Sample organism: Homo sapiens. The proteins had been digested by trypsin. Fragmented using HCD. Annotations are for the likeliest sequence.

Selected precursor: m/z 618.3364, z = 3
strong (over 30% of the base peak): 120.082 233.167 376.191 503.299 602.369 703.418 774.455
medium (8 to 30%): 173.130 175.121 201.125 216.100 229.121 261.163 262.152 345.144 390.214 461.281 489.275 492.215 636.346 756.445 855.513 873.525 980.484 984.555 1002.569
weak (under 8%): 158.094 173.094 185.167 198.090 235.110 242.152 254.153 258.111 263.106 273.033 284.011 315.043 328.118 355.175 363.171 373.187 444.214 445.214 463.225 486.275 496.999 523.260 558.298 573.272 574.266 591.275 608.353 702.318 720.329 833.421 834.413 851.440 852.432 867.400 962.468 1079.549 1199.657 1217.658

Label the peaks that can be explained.
774.455: y7
503.299: y4
703.418: y6
376.191: b3
233.167: a2
602.369: y5
120.082: Imm-F
390.214: y3
873.525: y8
261.163: b2
980.484: b8
201.125: TV internal
756.445: y7-H2O
461.281: a4
855.513: y8-H2O
489.275: b4
173.130: TV-CO internal
345.144: SQQ(deam) internal
175.121: y1
1002.569: y9
216.100: SQ internal
262.152: y2
492.215: FSQQ(deam) internal
984.555: y9-H2O
636.346: b5
229.121: DI internal
523.260: FDIF internal
851.440: b7
258.111: QQ(deam) internal
608.353: a5
263.106: FD internal
373.187: y3-NH3
833.421: b7-H2O
242.152: IQ internal
363.171: FSQ internal
486.275: y4-NH3
834.413: b7-NH3
1079.549: b9
1217.658: y11
173.094: AT internal
1199.657: y11-H2O
463.225: DIFS internal
962.468: b8-H2O
198.090: SQ-H2O internal
235.110: FS internal
158.094: y1-NH3
444.214: SQQ(deam)V internal

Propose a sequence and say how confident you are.
  LFDIFSQQ(deam)VATVIQSR | firm, 98%

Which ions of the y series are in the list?
y1, y2, y3, y4, y5, y6, y7, y8, y9 and y11.

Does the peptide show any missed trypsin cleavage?
Missed cleavages: none.

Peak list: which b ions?
b2, b3, b4, b5, b7, b8 and b9.

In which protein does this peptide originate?
Vacuolar protein sorting-associated protein 35 (VPS35, Q96QK1), residues 324 to 339.